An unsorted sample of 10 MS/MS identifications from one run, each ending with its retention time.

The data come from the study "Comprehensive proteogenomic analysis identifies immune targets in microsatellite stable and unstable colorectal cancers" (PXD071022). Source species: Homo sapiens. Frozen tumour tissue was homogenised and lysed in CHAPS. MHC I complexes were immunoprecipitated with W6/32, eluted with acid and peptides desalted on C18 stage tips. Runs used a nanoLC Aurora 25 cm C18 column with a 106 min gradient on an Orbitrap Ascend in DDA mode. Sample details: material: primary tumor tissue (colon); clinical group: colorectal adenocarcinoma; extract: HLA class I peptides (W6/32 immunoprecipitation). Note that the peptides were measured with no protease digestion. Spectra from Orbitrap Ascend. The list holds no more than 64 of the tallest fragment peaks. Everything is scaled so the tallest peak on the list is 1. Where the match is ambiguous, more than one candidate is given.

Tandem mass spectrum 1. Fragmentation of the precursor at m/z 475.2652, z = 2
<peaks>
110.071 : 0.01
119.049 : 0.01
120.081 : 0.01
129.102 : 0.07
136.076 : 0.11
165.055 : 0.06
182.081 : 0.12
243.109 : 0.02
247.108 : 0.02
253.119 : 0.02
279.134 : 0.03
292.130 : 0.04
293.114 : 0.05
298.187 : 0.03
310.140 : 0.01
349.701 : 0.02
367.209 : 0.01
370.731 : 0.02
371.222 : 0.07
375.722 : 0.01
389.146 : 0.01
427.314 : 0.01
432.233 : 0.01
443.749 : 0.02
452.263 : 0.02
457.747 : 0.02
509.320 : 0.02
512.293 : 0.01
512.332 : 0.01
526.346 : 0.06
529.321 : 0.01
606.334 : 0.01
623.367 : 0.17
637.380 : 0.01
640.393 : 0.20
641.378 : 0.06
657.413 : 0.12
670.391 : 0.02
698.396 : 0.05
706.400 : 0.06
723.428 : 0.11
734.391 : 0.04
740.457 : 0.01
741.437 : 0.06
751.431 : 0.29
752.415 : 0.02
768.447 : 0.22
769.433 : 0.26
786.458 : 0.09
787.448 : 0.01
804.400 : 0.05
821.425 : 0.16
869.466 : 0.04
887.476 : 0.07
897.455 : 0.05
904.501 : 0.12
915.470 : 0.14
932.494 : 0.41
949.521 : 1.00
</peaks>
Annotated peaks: y1 +Y 182.08, y2 +Q 310.14, y7 821.43, b5 526.35, b6 +N 640.39, b7 +Q 768.45, y2-18 292.13, y2-17 293.11, y7-17 804.40, b5-17 509.32, b6-17 623.37, b7-18^2+ 375.72, a7 740.46, precursor 949.52, imm(Y) 136.08
Assignment: KGRLANQY
Probability: 99%
RT: 18.0 min

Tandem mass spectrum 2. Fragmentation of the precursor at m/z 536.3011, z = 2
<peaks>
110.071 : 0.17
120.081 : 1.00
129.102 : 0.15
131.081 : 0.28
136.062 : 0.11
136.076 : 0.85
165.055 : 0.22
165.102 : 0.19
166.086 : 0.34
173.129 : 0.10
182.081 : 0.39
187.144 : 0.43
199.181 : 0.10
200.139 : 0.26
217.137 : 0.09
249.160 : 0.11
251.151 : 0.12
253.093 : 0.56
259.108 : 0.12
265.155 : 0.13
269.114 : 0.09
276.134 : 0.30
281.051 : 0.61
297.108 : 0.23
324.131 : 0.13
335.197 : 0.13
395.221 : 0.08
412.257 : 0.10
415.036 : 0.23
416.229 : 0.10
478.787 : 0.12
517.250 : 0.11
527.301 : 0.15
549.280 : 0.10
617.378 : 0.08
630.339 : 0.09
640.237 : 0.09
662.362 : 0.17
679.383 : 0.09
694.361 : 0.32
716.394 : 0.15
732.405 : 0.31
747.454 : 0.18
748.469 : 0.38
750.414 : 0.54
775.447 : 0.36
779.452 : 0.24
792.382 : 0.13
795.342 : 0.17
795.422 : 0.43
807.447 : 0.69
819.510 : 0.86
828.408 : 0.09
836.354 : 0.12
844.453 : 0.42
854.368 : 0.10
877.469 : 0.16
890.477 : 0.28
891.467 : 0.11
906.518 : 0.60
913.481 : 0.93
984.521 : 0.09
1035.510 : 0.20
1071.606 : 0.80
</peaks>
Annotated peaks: y1 +F 166.09, y2 +V 265.16, y6 748.47, y7 +A 819.51, y8^2+ +H 478.79, b2 +DH 253.09, b3 +A 324.13, b6 +LRT 694.36, b7 +I 807.45, b8 +V 906.52, y5-18 617.38, b7-18^2+ 395.22, a7 779.45, precursor-18^2+ 527.30, imm(H) 110.07, imm(F) 120.08
Assignment: DHALRTIVF
Probability: 99%
Further peaks fit a co-eluting peptide: SAYARLIDY, charge 2, m/z 536.28; its peaks: y1 182.08, y2 297.11, b5 549.28, b6 662.36, y6 750.41, b7 775.45, b8 890.48, y7 913.48, y8 984.52
RT: 74.5 min

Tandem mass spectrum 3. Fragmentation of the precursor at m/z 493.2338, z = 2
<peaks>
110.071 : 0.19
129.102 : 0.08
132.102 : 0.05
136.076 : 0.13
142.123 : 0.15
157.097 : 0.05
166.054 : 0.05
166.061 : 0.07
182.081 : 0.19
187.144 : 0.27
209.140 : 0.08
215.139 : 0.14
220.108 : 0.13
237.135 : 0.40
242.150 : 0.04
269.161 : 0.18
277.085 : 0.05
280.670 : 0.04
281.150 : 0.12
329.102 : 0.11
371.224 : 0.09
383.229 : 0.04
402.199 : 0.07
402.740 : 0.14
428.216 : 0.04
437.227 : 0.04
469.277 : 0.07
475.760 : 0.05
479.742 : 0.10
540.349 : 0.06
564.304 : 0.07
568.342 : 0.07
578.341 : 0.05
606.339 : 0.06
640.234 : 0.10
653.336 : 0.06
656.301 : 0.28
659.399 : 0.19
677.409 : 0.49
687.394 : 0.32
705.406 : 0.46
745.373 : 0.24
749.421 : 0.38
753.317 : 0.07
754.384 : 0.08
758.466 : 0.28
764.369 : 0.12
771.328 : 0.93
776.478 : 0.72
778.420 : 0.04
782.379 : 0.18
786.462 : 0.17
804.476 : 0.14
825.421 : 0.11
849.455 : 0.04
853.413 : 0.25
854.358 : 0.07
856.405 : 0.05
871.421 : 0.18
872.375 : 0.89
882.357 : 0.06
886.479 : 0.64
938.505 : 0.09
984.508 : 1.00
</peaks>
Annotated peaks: y1 +L 132.10, y2 +H 269.16, y6 656.30, y7 +D 771.33, y8 +T 872.38, b2 +IT 215.14, b8 854.36, y7-18 753.32, a2 187.14, imm(H) 110.07
Assignment: ITDGNSEHL
Probability: 99%
Further peaks fit a co-eluting peptide: VHGKPSVVY, charge 2, m/z 493.28; its peaks: y1 182.08, b2 237.14, y2 281.15, y5 564.30, b6 606.34, b7 705.41, y7 749.42, b8 804.48, y8 886.48
RT: 29.1 min

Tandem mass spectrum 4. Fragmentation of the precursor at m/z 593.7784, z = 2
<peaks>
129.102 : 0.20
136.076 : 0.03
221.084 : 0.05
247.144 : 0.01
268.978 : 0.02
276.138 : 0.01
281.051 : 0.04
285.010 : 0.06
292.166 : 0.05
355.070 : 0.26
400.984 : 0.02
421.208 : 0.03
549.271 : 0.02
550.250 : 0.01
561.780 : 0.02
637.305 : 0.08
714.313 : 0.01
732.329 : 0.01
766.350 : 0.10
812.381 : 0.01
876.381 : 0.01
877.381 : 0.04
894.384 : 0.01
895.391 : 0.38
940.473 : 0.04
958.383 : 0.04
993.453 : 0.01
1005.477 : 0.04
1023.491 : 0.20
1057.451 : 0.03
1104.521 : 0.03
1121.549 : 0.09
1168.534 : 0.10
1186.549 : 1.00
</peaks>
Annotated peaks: y5 637.31, y6 +E 766.35, y7 +E 895.39, y8 +K 1023.49, b2 +YK 292.17, b3 +E 421.21, b4 +E 550.25, b8 1005.48, y7-18 877.38, precursor 1186.55, imm(Y) 136.08
Assignment: YKEEGNQRY
Probability: 99%
Further peaks fit a co-eluting peptide: KVDEEQM(ox)KY, charge 2, m/z 593.28; its peaks: y5 714.31, b7 876.38, y7 958.38, y8 1057.45
RT: 17.6 min

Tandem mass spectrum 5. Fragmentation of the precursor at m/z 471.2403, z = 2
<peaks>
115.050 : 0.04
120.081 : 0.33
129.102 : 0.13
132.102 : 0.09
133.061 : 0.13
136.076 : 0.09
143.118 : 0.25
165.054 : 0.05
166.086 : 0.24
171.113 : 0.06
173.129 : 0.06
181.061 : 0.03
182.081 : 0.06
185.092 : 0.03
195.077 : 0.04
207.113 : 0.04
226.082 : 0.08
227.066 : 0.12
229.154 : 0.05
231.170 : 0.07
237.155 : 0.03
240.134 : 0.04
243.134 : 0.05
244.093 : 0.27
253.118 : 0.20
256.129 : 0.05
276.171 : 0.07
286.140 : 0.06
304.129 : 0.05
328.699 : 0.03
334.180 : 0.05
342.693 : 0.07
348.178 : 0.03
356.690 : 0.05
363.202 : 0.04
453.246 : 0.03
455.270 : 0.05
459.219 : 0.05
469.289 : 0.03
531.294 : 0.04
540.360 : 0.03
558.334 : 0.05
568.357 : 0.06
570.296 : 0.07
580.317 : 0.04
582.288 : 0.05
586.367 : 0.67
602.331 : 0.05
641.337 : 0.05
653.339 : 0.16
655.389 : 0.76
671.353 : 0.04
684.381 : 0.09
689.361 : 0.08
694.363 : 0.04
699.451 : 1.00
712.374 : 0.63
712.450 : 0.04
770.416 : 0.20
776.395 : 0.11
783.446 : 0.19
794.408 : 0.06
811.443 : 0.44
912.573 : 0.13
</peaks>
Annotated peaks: y1 +F 166.09, y2 +S 253.12, y8 794.41, b2 +FK 276.17, b3 +S 363.20, b5 +PA 531.29, b6 +A 602.33, b7 +S 689.36, b8 +S 776.40, b7-18 671.35, imm(F) 120.08
Assignment: FKSPAASSF
Probability: 98%
Further peaks fit a co-eluting peptide: DQIGRAAVL, charge 2, m/z 471.77; its peaks: y1 132.10, y2 231.17, b2 244.09, b5 570.30, y6 586.37, b6 641.34, y7 699.45, b7 712.37, b8 811.44
RT: 53.6 min

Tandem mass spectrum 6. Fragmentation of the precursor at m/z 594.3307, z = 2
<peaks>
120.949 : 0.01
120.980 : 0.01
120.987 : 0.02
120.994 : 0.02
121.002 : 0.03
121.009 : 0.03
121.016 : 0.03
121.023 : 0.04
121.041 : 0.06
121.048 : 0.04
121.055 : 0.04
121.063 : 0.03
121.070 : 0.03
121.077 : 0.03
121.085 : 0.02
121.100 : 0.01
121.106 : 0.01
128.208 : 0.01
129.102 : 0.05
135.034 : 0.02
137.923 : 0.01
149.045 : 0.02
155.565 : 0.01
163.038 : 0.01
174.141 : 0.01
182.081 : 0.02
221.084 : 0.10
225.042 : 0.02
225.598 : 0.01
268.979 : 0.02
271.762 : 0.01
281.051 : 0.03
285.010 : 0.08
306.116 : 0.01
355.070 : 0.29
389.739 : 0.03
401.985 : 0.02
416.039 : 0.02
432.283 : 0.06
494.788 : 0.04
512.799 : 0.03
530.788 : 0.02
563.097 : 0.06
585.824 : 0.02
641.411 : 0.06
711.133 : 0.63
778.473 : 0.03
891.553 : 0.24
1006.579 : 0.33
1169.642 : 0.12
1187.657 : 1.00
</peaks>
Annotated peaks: y1 +Y 182.08, b5 641.41, b6 +H 778.47, b6^2+ 389.74, b7 +I 891.55, b8 +D 1006.58, b8-18^2+ 494.79, precursor-17^2+ 585.82, precursor 1187.66
Assignment: IKRKDHIDY
Probability: 95%
RT: 18.8 min

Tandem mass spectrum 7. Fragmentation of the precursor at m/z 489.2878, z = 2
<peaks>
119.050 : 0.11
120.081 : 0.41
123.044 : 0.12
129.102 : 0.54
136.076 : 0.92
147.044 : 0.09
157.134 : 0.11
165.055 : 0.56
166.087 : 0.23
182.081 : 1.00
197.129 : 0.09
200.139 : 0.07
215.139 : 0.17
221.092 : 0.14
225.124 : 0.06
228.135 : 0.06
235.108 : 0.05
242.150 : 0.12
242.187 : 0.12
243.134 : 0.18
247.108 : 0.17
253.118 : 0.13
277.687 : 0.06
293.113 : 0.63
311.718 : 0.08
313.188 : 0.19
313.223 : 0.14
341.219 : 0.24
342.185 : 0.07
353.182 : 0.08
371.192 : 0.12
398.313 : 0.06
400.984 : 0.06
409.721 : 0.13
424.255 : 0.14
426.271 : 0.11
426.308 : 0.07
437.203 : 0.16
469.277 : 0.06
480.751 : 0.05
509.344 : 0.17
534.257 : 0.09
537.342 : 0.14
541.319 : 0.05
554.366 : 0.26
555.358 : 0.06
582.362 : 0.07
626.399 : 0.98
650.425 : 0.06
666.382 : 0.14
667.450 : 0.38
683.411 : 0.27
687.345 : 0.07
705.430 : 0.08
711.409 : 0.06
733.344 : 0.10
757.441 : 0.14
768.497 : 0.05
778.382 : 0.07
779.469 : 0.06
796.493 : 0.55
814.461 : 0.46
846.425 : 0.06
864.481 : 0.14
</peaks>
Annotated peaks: y1 +Y 182.08, y7 864.48, b2 +IK 242.19, b3 +A 313.22, b4 +I 426.31, b5 +Q 554.37, b5^2+ 277.69, b6 +L 667.45, b7 +E 796.49, y2-18 293.11, y4-18 534.26, b5-17 537.34, b6-17 650.43, b7-17 779.47, a4 398.31, a7 768.50, internal AIQ 313.19, internal QLE-18 353.18, internal QLE 371.19, internal AIQL 426.27, imm(Y) 136.08
Assignment: IKAIQLEY
Probability: 99%
RT: 72.3 min

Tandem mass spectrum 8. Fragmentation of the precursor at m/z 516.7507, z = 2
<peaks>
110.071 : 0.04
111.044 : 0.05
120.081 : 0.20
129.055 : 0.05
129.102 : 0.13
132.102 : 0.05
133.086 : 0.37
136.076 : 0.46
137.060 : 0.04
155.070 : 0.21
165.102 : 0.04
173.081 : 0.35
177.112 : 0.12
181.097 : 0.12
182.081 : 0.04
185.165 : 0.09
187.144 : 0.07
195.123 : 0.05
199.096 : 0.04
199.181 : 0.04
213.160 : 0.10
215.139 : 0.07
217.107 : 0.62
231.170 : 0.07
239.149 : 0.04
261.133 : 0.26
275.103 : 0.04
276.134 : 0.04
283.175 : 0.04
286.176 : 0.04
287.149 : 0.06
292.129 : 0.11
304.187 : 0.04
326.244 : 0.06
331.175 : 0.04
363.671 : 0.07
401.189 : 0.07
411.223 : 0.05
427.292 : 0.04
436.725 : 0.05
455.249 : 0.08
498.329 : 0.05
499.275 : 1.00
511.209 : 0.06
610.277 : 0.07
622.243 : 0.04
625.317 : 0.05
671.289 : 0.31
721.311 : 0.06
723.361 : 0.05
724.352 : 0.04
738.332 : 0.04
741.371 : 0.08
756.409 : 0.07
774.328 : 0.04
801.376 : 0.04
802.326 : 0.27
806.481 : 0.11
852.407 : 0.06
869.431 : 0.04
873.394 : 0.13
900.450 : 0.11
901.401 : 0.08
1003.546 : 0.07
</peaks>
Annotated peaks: y1 +L 132.10, y2 +V 231.17, y6 741.37, y7 +Q 869.43, b2 +YQ 292.13, b5 +QNH 671.29, b6 +M 802.33, b7 +V 901.40, y2-18 213.16, y7-17 852.41, b2-17 275.10, internal QNHM 511.21, imm(H) 110.07, imm(Y) 136.08
Assignment: YQQNHMVL
Probability: 99%
RT: 51.7 min

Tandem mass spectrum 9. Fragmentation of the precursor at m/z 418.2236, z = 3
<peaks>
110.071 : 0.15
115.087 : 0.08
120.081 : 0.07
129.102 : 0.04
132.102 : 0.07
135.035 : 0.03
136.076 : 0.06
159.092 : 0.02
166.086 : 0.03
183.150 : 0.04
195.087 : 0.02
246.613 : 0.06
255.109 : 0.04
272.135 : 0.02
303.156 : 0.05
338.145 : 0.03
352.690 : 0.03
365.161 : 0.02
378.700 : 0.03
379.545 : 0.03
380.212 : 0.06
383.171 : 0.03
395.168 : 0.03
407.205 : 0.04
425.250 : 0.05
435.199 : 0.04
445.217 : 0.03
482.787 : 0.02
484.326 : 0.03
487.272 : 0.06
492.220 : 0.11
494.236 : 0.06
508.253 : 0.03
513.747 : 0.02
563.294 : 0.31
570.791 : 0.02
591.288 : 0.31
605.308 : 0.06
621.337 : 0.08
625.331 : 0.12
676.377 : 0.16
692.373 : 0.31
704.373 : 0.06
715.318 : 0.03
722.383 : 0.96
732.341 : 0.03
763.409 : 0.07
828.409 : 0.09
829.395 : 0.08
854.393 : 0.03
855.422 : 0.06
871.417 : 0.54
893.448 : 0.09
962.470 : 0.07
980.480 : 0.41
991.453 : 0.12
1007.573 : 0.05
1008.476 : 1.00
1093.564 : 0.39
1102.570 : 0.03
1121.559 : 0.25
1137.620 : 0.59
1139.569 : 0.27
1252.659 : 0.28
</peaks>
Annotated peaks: y1 +L 132.10, y8 1137.62, b2 +DR 272.14, b5 +WQE 715.32, b6 +R 871.42, b7 +H 1008.48, b8 +I 1121.56, b2-17 255.11, b6-17 854.39, b7-17 991.45, a7 980.48, a8 1093.56, precursor 1252.66, imm(H) 110.07, imm(W) 159.09
Assignment: DRWQERHIL
Probability: 99%
RT: 50.9 min

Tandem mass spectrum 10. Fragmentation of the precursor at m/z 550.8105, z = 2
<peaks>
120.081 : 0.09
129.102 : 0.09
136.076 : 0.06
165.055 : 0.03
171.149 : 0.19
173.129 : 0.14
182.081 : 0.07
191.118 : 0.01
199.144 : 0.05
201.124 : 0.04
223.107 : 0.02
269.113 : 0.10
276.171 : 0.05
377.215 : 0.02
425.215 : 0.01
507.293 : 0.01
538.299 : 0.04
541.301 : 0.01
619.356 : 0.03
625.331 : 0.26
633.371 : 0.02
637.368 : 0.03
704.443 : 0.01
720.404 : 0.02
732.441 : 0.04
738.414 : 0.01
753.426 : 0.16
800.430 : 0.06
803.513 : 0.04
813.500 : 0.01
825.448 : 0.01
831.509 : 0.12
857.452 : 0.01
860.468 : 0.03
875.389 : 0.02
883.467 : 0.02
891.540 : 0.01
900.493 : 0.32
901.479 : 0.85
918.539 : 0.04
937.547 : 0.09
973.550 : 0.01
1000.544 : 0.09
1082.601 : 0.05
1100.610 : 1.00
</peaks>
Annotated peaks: y1 +Y 182.08, y3 +SR 425.22, y4 +L 538.30, y5 +S 625.33, y6 +K 753.43, y6^2+ 377.22, y7 +F 900.49, y8^2+ +L 507.29, b2 +SL 201.12, y7-17 883.47, a2 173.13, precursor 1100.61, imm(F) 120.08, imm(Y) 136.08
Assignment: SLFKSLSRY
Probability: 99%
Further peaks fit a co-eluting peptide: VVTYRIVSY, charge 2, m/z 550.31; its peaks: b2 199.14, y2 269.11, b5 619.36, y5 637.37, b6 732.44, y6 800.43, b7 831.51, y7 901.48, b8 918.54, y8 1000.54
RT: 69.5 min